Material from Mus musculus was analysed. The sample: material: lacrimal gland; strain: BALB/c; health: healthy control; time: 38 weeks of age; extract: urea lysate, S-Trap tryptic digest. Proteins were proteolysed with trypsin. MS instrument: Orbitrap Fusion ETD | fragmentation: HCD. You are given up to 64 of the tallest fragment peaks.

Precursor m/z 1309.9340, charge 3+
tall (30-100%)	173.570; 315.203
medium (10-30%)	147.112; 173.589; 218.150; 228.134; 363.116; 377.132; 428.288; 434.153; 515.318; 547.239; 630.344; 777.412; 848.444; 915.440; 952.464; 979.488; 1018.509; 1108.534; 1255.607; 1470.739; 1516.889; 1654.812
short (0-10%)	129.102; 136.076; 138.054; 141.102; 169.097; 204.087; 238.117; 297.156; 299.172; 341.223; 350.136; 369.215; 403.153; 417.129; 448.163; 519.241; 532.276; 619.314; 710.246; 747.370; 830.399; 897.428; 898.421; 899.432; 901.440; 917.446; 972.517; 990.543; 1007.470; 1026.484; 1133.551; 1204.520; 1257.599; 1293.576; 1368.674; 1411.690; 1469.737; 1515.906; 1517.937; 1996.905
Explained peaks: {"y1": 147.112, "y2": 218.150, "y3": 315.203, "y4": 428.288, "y5": 515.318, "y6": 630.344, "y7": 777.412, "y8": 848.444, "y9": 979.488, "y10": 1108.534, "y11": 1255.607, "y12": 1368.674, "y13": 1469.737, "y15": 1654.812, "b2": 228.134, "b3": 377.132, "b5": 547.239, "b9": 915.440, "b12": 1293.576, "y1-H2O": 129.102, "b9-H2O": 897.428, "b9-NH3": 898.421, "b19-NH3": 1996.905, "a5": 519.241, "internal AP-CO": 141.102, "internal AP": 169.097, "internal YGE": 350.136, "internal NC[Methylthio]V": 363.116, "internal PGTI": 369.215, "internal NC[Methylthio]VA": 434.153, "internal PGTIY": 532.276, "Y immonium": 136.076, "b9-NH3 iso1": 899.432, "y13 iso1": 1470.739}
Candidate: INC[Methylthio]VAPGTIYSQTAVDNYGEMGQTLFEMAFDSIPAK
Posterior probability: 98%
Alternatives: -
Modifications: methylthio (MMTS) blocking on C3
Formula: C172H263N41O56S4
Calculated monoisotopic mass: 3926.7875 Da
Error: -1.9 ppm
Matched intensity: 68%
Bonds covered: 19 of 35
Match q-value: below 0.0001
Protein: Peroxisomal trans-2-enoyl-CoA reductase (Pecr, Q99MZ7)